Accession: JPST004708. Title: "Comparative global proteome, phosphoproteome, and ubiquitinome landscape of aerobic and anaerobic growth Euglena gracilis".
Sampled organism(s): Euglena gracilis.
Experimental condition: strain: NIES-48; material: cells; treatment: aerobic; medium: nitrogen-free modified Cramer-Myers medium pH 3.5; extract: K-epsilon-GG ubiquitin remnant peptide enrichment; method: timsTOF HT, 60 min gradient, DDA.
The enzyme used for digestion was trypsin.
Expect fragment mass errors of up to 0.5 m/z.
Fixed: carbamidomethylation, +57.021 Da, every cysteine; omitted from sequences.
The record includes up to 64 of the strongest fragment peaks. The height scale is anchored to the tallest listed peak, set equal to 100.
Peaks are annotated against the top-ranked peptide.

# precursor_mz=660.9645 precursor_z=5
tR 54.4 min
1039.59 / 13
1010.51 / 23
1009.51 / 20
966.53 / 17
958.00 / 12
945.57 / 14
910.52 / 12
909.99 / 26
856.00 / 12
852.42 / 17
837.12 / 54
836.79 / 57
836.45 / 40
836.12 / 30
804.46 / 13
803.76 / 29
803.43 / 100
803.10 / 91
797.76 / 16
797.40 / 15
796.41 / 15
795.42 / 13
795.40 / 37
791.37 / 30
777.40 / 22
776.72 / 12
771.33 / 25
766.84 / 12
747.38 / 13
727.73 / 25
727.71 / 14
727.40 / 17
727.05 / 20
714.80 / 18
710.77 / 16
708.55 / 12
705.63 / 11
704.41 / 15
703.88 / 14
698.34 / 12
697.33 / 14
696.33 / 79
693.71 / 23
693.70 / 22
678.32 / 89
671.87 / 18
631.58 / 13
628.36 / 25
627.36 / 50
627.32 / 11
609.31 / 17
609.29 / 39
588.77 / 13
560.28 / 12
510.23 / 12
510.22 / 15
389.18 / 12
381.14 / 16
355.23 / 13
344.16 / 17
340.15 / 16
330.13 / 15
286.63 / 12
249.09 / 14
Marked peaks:
945.57: y(8)
1039.59: y(18)(2+)
803.43: y(21)(3+) +DLT
836.45: y(22)(3+) +V
510.22: b(5)
609.29: b(6) +V
696.33: b(7) +S
795.40: b(8) +V
1009.51: b(10) +VD
678.32: b(7)-18
777.40: b(8)-18
697.33: b(7) 13C
Candidates, best first:
1. VPTPDVSVVDLTFLAEKDTSIKEIDSLLKK | 0.90
Elemental formula: C149H250N34O49
Monoisotopic mass: 3299.8116 Da
Bonds covered: 8 of 29
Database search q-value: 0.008
Source protein: Glyceraldehyde-3-phosphate dehydrogenase (gapC, Q43311)
Residues: 250-279
Precursor neutral mass: 3299.786 Da
Residues whose order the peaks leave open: V1-D5, L11-T12, F13-K22, E23-K30